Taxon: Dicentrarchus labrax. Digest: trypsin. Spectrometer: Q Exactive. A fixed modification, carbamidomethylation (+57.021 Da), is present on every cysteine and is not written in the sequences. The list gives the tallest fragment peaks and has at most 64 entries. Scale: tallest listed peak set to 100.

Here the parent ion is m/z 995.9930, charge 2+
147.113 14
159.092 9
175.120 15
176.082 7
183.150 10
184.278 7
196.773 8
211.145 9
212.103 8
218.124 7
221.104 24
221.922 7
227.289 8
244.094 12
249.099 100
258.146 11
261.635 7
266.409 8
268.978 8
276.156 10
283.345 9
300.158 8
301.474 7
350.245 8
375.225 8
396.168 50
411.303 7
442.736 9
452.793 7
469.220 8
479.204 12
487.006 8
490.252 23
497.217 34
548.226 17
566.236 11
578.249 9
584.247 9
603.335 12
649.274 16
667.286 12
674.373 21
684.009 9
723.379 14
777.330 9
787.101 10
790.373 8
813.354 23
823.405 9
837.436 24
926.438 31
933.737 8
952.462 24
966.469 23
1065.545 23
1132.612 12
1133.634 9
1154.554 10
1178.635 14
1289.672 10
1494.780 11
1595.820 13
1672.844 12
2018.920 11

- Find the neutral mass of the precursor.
  1989.971 Da, calculated as (m/z − 1.00728) × 2.

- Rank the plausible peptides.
  [Gln->pyro-Glu]-QHFTSTQLLDYALDVEK
Probability: 0.99

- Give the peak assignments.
  147.113 y1 +K, 276.156 y2 +E, 375.225 y3 +V, 490.252 y4 +D, 603.335 y5 +L, 674.373 y6 +A, 837.436 y7 +Y, 952.462 y8 +D, 1065.545 y9 +L, 1178.635 y10 +L, 1494.780 y13 +STQ, 1595.820 y14 +T, 249.099 b2 +[Gln->pyro-Glu]-QH, 396.168 b3 +F, 497.217 b4 +T, 584.247 b5 +S, 813.354 b7 +TQ, 926.438 b8 +L, 1154.554 b10 +LD, 258.146 y2-H2O, 1289.672 y11-NH3, 479.204 b4-H2O, 566.236 b5-H2O, 667.286 b6-H2O, 221.104 a2, 469.220 a4, 300.158 ALD internal